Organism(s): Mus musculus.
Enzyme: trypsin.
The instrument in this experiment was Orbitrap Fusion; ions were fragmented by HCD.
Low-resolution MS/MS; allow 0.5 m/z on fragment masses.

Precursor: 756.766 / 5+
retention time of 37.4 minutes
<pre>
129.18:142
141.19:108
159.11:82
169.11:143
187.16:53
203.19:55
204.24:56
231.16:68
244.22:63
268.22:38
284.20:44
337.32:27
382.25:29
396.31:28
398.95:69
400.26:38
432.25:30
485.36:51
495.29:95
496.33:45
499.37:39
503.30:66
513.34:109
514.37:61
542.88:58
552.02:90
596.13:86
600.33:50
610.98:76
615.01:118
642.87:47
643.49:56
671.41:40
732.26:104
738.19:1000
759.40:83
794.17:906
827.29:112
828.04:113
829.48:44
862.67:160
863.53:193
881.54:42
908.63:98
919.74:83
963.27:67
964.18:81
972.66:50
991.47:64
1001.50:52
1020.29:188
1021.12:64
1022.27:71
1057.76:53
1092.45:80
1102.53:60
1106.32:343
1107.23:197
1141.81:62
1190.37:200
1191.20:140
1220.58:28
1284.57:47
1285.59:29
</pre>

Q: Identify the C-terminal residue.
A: Lysine [K].

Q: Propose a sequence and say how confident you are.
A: TKGDTPASAGDTLSVPAPAVQHEDTIKTECPNTNEGK
Match confidence: high

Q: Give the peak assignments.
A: y2 = 204.24, y7 = 759.40, y8 = 862.67, y9 = 991.47, y10 = 1092.45, y11 = 1220.58, y11++ = 610.98, y16++ = 908.63, y17++ = 972.66, y18++ = 1022.27, y19++ = 1057.76, y20++ = 1106.32, y21++ = 1141.81, y22++ = 1190.37, y22+++ = 794.17, b5 = 503.30, b6 = 600.33, b7 = 671.41, b9 = 829.48, b11 = 1001.50, b12 = 1102.53, b12++ = 552.02, y1-H2O = 129.18, y2-NH3 = 187.16, b5-H2O = 485.36, b14-H2O = 1284.57